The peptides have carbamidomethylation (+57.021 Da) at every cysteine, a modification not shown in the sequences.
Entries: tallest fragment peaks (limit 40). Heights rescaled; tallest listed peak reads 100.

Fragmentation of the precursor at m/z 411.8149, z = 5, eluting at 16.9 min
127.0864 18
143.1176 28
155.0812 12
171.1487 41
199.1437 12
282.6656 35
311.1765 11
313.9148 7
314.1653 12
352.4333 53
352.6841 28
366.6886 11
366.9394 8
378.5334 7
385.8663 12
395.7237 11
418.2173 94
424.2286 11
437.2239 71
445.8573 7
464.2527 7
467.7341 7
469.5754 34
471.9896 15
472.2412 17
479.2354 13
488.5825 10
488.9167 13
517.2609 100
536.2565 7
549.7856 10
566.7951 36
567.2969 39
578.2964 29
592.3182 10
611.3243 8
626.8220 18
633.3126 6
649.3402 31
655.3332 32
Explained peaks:
  395.7237 y7 2+
  464.2527 y8 2+
  549.7856 y10 2+
  578.2964 y11 2+
  385.8663 y11 3+
  626.8220 y12 2+
  418.2173 y12 3+
  655.3332 y13 2+
  437.2239 y13 3+
  469.5754 y14 3+
  488.5825 y15 3+
  479.2354 b5
  592.3182 b6
  649.3402 b7
  633.3126 b14 2+
  143.1176 a2
  127.0864 int(GP-CO)
  155.0812 int(GP)
  488.9167 y15 3+ iso1
Match: GLNHGLGPGPGGNHGAPHRPR
Certainty: probable
Calculated mass: 2054.0419 Da
Precursor mass error: -1.8 ppm
Matched intensity: 49%
Cleavages seen: 9 of 20
Source protein: Mucin-21 (MUC21, Q5SSG8)
Protein positions: 521-541
Taxon: Homo sapiens
Measured neutral mass: 2054.038 Da

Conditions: Source species: Homo sapiens. The sample: clinical group: histologically normal; time: adult; material: esophagus; extract: SDS-PAGE gel protein fractionation; method: gel fractionation, LTQ Orbitrap Velos; fraction: 24. Note that fragmentation was by HCD.